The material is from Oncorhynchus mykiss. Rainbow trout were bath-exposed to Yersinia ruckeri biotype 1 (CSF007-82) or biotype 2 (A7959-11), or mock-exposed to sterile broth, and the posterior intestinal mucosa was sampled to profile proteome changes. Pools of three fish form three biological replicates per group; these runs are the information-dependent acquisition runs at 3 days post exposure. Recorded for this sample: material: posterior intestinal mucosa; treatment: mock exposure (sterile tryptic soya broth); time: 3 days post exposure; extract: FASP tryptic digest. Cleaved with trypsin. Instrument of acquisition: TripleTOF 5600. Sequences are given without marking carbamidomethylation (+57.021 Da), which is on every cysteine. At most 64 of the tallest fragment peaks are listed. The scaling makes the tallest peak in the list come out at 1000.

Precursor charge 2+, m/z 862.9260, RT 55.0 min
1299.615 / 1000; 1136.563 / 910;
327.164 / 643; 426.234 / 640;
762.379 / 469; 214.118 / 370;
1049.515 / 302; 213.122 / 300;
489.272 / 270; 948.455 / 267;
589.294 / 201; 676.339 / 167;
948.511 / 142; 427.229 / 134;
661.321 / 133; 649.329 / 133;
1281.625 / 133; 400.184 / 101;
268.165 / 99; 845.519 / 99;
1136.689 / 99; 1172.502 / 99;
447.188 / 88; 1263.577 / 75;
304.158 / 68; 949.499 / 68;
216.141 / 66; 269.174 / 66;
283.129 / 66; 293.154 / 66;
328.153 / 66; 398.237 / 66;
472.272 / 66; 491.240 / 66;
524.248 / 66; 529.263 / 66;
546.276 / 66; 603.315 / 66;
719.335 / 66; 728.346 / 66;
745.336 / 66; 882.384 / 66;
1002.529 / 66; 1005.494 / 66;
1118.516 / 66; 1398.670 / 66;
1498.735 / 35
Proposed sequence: (ac)-AVNVYSTSVTGDNLSR - high
Modified residues: acetylation on the N-terminus
Elemental formula: C72H117N21O28
Precursor mass error: -0.1 ppm
Intensity explained: 74%
Bonds covered: 9 of 15
Observed mass: 1723.837 Da
Order not shown by the fragments: A1-V2, S8-V9, G11-D12, N13-R16
Fragment assignments: {"y12": 1299.615, "y11": 1136.563, "b3": 327.164, "b4": 426.234, "y7": 762.379, "internal VN": 214.118, "y10": 1049.515, "b2": 213.122, "y4": 489.272, "y9": 948.455, "b5": 589.294, "b6": 676.339, "y6": 661.321, "y12-H2O": 1281.625, "internal GDNL": 400.184, "a4": 398.237, "y7-NH3": 745.336, "y11-H2O": 1118.516, "y13": 1398.670}